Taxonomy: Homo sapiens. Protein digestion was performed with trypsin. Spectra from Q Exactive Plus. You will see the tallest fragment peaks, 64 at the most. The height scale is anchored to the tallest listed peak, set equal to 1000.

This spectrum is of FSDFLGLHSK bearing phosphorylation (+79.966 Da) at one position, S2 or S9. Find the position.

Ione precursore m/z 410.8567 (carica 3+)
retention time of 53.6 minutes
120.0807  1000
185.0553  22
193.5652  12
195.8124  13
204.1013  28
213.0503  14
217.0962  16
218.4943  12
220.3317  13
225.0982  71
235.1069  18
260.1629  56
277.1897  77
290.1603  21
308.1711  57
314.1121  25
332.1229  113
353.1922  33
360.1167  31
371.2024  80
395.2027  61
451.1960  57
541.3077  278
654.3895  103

The assignment to S2 agrees with y3 at 371.2024, y5 at 541.3077 and y6 at 654.3895, while the assignment to S9 does not. The answer is S2, corresponding to FS[+79.9663]DFLGLHSK.

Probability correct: 99%
Marked peaks: imm(F) = 120.0807, b2-H3PO4 = 217.0962, int HS = 225.0982, int GLH = 308.1711, b3-H3PO4 = 332.1229, y3-H2O = 353.1922, y3 = 371.2024, int GLHS = 395.2027, y5 = 541.3077, y6 = 654.3895